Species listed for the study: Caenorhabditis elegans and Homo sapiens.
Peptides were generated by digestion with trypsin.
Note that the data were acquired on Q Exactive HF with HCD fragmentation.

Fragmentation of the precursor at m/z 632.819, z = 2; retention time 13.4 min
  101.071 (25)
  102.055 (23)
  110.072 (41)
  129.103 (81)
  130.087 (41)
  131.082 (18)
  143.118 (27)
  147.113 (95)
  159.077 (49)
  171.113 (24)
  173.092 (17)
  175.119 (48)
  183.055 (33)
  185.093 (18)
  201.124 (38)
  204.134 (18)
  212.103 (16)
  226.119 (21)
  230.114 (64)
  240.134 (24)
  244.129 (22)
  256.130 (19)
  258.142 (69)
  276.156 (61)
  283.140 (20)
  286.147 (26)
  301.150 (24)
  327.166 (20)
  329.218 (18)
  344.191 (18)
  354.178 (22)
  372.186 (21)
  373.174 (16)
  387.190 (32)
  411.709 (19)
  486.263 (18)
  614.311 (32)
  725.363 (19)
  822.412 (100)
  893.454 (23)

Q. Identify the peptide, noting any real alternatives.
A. {"TGAAAAPPHESQK": 0.99}

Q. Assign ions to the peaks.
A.
imm(Q) 101.071
imm(E) 102.055
imm(H) 110.072
y1-H2O 129.103
y1-NH3 130.087
a2 131.082
y1 147.113
b2 159.077
b3-H2O 212.103
b3 230.114
internal AAP 240.134
y2-NH3 258.142
b4-H2O 283.140
b4 301.150
y3-H2O 344.191
b5-H2O 354.178
b5 372.186
y7^2+ 411.709
y6 725.363
y7 822.412
y8 893.454